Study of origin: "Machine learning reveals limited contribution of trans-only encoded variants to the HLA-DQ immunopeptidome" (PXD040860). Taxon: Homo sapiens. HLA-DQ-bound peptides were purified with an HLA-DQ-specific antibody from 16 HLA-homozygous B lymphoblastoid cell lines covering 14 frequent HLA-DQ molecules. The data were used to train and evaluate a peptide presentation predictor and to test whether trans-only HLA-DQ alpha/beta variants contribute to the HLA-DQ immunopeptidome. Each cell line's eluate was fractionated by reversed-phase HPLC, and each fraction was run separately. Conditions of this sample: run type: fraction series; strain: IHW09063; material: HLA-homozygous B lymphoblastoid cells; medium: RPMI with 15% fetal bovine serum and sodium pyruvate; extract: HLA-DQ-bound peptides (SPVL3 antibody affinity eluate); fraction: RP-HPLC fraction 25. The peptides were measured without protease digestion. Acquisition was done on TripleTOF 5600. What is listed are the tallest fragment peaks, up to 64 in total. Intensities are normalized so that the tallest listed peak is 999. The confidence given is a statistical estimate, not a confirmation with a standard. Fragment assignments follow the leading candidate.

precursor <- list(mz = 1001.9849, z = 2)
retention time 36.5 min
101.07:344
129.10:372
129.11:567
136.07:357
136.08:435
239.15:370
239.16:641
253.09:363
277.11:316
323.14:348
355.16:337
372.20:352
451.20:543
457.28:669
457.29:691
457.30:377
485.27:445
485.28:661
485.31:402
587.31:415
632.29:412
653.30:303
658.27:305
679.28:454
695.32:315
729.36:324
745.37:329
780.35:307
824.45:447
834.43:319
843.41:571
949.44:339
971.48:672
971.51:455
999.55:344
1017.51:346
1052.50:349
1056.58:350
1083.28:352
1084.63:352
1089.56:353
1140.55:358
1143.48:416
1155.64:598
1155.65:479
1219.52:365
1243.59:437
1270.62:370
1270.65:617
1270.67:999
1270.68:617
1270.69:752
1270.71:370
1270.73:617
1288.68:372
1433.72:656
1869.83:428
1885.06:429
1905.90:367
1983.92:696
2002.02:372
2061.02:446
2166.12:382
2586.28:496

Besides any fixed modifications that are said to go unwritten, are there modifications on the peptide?
Nope.

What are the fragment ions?
b3 +SRQ (372.20), b4 +I (485.28), b7 +PQN (824.45), b8 +F (971.51), b9 +I (1084.63), b10 +A (1155.64), b11 +D (1270.65), b12 +Y (1433.72), b16++ (949.44), a4 (457.29), imm(Q) (101.07), imm(Y) (136.07)

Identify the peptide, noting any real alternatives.
SRQIPQNFIADYFETSS
Match probability: 0.99

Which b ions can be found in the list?
b3, b4, b7, b8, b9, b10, b11, b12 and b16.